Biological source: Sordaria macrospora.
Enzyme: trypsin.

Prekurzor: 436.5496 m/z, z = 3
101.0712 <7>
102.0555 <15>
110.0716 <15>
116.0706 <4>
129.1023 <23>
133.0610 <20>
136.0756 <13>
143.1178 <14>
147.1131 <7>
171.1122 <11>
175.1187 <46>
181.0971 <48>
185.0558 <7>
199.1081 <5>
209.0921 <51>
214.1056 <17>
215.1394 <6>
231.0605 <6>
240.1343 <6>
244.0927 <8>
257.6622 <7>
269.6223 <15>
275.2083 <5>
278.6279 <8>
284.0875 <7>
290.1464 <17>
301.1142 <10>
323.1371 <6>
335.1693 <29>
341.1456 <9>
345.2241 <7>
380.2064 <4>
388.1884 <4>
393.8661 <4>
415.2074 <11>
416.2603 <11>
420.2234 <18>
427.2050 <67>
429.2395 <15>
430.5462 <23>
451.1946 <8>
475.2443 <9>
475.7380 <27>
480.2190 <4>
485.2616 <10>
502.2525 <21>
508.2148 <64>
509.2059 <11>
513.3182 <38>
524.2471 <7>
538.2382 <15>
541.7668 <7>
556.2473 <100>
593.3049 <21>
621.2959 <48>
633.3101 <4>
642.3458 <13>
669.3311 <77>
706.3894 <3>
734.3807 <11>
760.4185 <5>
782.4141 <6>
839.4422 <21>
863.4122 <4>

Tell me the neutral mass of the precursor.
Taking the proton mass 1.00728 off the m/z and then multiplying by 3 gives 1306.627 Da.

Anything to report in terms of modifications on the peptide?
No, none to report.

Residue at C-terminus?
The residue is arginine (R).

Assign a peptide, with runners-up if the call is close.
QPDQGLLEHDR (prob. 0.99)

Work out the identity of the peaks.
[(175.1187, "y1"), (290.1464, "y2"), (427.2050, "y3"), (214.1056, "y3 2+"), (556.2473, "y4"), (278.6279, "y4 2+"), (669.3311, "y5"), (335.1693, "y5 2+"), (782.4141, "y6"), (839.4422, "y7"), (420.2234, "y7 2+"), (541.7668, "y9 2+"), (393.8661, "y10 3+"), (341.1456, "b3"), (538.2382, "y4-H2O"), (269.6223, "y4-H2O 2+"), (475.2443, "y8-H2O 2+"), (475.7380, "y8-NH3 2+"), (209.0921, "b2-NH3"), (323.1371, "b3-H2O"), (451.1946, "b4-H2O"), (508.2148, "b5-H2O"), (509.2059, "b5-NH3"), (621.2959, "b6-H2O"), (734.3807, "b7-H2O"), (101.0712, "a1"), (430.5462, "precursor-H2O 3+"), (143.1178, "internal-GL-CO"), (171.1122, "internal-GL"), (244.0927, "internal-DQ"), (301.1142, "internal-DQG"), (102.0555, "imm(E)"), (110.0716, "imm(H)")]